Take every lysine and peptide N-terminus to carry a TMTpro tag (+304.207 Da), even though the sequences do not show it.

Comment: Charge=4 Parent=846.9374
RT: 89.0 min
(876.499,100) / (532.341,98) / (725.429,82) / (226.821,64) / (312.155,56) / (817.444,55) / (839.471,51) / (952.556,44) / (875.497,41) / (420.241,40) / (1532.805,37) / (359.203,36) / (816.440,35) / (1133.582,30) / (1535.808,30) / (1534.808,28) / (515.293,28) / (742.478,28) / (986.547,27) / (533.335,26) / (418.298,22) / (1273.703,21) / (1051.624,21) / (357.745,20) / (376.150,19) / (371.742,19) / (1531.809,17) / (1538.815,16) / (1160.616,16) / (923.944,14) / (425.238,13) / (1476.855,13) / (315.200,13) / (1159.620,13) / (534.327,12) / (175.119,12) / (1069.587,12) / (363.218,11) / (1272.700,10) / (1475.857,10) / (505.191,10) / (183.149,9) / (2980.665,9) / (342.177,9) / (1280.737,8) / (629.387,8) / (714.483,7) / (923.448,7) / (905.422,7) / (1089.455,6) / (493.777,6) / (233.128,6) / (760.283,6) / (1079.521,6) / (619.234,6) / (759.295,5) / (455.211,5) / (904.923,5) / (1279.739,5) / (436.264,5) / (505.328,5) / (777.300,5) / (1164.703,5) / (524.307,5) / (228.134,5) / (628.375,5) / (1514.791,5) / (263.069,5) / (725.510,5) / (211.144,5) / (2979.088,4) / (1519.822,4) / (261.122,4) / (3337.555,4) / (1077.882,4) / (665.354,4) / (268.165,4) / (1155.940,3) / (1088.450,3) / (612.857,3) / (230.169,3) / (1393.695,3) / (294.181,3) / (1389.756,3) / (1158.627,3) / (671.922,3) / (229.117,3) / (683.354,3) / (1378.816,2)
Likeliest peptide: INPIEDM[+15.9949]PYDENGTPVDIVLNPLGVPSR (almost certain, 99%)
Molecular formula: C143[13C]7H239N35[15N]2O49S; Error: -1.1 ppm; Explained intensity: 49%; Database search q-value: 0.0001; Neutral mass: 3383.720 Da
Identified fragments: 532.341 (b2+), 725.429 (y7+), 312.155 (int. PVD), 839.471 (y8+), 952.556 (y9+), 420.241 (y8++), 359.203 (y3+), 1133.582 (b7+), 515.293 (y5+), 742.478 (b4+), 986.547 (b6+), 418.298 (b1+), 1051.624 (y10+), 376.150 (int. PYD), 425.238 (int. PVDI), 1476.855 (y14+ M+1), 175.119 (y1+), 1069.587 (b7-CH4SO+), 363.218 (y7++), 1475.857 (y14+), 505.191 (int. PYDE), 342.177 (y3-NH3+), 1280.737 (y12+ M+1), 629.387 (b3+), 714.483 (a4+), 619.234 (int. PYDEN), 455.211 (int. PIED), 1279.739 (y12+), 1164.703 (y11+), 524.307 (int. PVDIV), 628.375 (y6+), 268.165 (int. PLG), 1393.695 (b9+)

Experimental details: Proteins were subjected to digestion with trypsin. The instrument was Orbitrap Fusion Lumos.